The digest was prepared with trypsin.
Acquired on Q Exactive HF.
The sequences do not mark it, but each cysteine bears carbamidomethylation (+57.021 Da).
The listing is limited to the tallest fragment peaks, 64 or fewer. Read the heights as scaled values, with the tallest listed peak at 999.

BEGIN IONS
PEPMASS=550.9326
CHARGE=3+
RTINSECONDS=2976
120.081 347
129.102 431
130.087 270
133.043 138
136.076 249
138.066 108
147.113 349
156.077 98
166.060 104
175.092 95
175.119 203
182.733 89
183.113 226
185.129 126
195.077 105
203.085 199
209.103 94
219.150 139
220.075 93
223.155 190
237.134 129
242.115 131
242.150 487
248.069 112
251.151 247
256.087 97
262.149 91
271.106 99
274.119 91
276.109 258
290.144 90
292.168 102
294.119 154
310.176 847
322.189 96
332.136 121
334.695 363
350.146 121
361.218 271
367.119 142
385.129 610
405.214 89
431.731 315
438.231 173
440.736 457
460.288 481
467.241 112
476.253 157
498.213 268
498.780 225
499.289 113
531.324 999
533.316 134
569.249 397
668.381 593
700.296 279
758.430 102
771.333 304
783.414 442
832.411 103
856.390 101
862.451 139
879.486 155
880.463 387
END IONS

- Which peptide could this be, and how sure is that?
  - SCHLAMAPN[Deamidated]HAVVSR [0.99]

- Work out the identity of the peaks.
  175.119 -> y1 +R, 262.149 -> y2 +S, 361.218 -> y3 +V, 460.288 -> y4 +V, 531.324 -> y5 +A, 668.381 -> y6 +H, 334.695 -> y6 2+, 783.414 -> y7 +N[Deamidated], 880.463 -> y8 +P, 440.736 -> y8 2+, 476.253 -> y9 2+ +A, 248.069 -> b2 +SC, 385.129 -> b3 +H, 498.213 -> b4 +L, 569.249 -> b5 +A, 700.296 -> b6 +M, 771.333 -> b7 +A, 862.451 -> y8-H2O, 431.731 -> y8-H2O 2+, 467.241 -> y9-H2O 2+, 367.119 -> b3-H2O, 220.075 -> a2, 175.092 -> int(AM-CO), 185.129 -> int(LA), 203.085 -> int(AM), 209.103 -> int(HA), 223.155 -> int(HL-CO), 251.151 -> int(HL), 322.189 -> int(HLA), 350.146 -> int(PN[Deamidated]H), 133.043 -> imm. C(cam)

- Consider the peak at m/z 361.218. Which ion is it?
  m/z 361.218 is identified as y3, representing the last 3 residues (VSR), charge 1+.

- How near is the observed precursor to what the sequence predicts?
  The mass error is -0.4 ppm, as the calculated m/z is 550.9328.

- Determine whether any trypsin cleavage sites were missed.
  There are none.

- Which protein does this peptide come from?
  Lactotransferrin (LTF, P02788), residues 607 to 621.